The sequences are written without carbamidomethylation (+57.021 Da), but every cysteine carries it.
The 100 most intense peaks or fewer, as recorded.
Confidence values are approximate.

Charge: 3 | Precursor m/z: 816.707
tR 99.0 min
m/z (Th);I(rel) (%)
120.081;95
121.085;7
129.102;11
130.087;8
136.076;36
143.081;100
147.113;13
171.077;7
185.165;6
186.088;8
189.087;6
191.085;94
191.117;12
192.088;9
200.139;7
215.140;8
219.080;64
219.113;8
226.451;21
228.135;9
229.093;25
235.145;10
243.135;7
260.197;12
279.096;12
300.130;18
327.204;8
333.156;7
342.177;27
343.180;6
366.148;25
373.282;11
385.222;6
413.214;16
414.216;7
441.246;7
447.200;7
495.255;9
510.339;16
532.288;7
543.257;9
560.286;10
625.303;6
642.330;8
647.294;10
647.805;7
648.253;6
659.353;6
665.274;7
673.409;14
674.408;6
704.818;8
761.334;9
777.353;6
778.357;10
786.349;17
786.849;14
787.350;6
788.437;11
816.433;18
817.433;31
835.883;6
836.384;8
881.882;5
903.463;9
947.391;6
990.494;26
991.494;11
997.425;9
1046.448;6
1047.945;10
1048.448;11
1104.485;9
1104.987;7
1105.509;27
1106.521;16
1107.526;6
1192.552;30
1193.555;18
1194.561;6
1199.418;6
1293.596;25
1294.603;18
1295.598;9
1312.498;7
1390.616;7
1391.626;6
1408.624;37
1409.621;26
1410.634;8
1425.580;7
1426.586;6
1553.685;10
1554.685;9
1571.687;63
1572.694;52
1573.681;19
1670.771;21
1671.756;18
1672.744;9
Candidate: SMFANNLVYDTSDSDDYHLLK (99%)
Formula: C107H158N26O38S
Bond coverage: 17 of 20
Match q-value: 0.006
Measured neutral mass: 2447.099 Da
Fragment annotation: 120.081: Imm-F | 121.085: Imm-F isotope | 129.102: y(1)-H2O | 130.087: y(1)-NH3 | 136.076: Imm-Y | 147.113: y(1) | 171.077: int TS-H2O | 186.088: int AN | 189.087: int TS | 191.085: a(2) | 191.117: int FA-CO | 192.088: a(2) isotope | 200.139: int NL-CO | 219.080: b(2) | 219.113: int FA | 228.135: int NL | 229.093: int NN | 260.197: y(2) | 279.096: int YD | 300.130: int ANN | 327.204: int NLV | 333.156: int FAN | 342.177: int NNL | 343.180: int NNL isotope | 366.148: b(3) | 373.282: y(3) | 413.214: int ANNL | 414.216: int YHL | 441.246: int NNLV | 447.200: int FANN | 510.339: y(4) | 647.294: y(11) 2+ | 648.253: b(6)-NH3 | 665.274: b(6) | 673.409: y(5) | 674.408: y(5) isotope | 704.818: y(12) 2+ | 761.334: b(7)-NH3 | 777.353: y(13)-H2O 2+ | 778.357: b(7) | 786.349: y(13) 2+ | 786.849: y(13) 2+ isotope | 787.350: y(13) 2+ 2nd isotope | 788.437: y(6) | 835.883: y(14) 2+ | 836.384: y(14) 2+ isotope | 903.463: y(7) | 990.494: y(8) | 991.494: y(8) isotope | 1105.509: y(9) | 1106.521: y(9) isotope | 1107.526: y(9) 2nd isotope | 1192.552: y(10) | 1193.555: y(10) isotope | 1194.561: y(10) 2nd isotope | 1293.596: y(11) | 1294.603: y(11) isotope | 1295.598: y(11) 2nd isotope | 1390.616: y(12)-H2O | 1391.626: y(12)-H2O isotope | 1408.624: y(12) | 1409.621: y(12) isotope | 1410.634: y(12) 2nd isotope | 1553.685: y(13)-H2O | 1554.685: y(13)-H2O isotope | 1571.687: y(13) | 1572.694: y(13) isotope | 1670.771: y(14)

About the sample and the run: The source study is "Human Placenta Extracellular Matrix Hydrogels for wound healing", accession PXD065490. The sample was sourced from Homo sapiens. Sample conditions: material: decellularized placental extracellular matrix. The proteins underwent trypsin digestion. Recorded on Orbitrap Exploris 480.